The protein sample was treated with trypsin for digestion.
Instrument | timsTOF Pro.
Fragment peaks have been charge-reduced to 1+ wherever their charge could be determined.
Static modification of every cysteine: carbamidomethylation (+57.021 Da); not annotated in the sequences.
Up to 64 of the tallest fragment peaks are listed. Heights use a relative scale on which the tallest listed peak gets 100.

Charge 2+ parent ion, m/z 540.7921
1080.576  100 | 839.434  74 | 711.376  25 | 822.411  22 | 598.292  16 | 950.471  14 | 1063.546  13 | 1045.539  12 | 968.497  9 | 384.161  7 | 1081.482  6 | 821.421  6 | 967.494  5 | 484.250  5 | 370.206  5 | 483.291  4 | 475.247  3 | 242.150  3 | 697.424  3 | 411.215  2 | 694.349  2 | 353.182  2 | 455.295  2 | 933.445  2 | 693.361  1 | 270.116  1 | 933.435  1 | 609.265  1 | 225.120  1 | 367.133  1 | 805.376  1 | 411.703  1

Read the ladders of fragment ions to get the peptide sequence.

For the precursor at m/z 540.7921 in charge state 2+, the neutral mass is 1079.570 Da.

y series | from C-terminus | start H2O + H+ (19.018):
y2 270.116: +251.098 = tentatively H + N, order unknown
y3 384.161: +114.045 = N
y? 598.292: +214.131 = tentatively L/I + T, order unknown
y? 711.376: +113.084 = L/I
y? 839.434: +128.058 = Q
y? 967.494: +128.060 = Q
The last y ion falls 113.08 short of MH+, which corresponds to L/I

b ladder, read from the N-terminal end, beginning with a proton (1.007):
b2 242.150: +241.143 = tentatively L/I + Q, order unknown
b3 370.206: +128.056 = Q
b4 483.291: +113.085 = L/I
b? 697.424: +214.133 = tentatively L/I + T, order unknown
Gap from the last b ion to MH+ - H2O: 365.14 = an open gap

So far the sequence reads LQQL<gap 214.133>N<gap 251.098>, with masses in place of the unread parts. Mass does not tell L from I, so L stands for either.

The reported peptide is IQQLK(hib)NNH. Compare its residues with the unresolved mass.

The gap of 214.133 is K(hib), calculated 214.132.
The gap of 251.098 is NH, calculated 251.102.
Its calculated mass is 1079.572 Da, and the precursor gives 1079.570.

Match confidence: 90%
Matched peaks: 225.120 = b2-NH3, 242.150 = b2, 270.116 = y2, 353.182 = b3-NH3, 367.133 = y3-NH3, 370.206 = b3, 384.161 = y3, 411.703 = y6-NH3^2+, 455.295 = a4, 483.291 = b4, 484.250 = y7^2+, 598.292 = y4, 694.349 = y5-NH3, 697.424 = b5, 711.376 = y5, 822.411 = y6-NH3, 839.434 = y6, 950.471 = y7-NH3, 967.494 = y7, 1080.576 = parent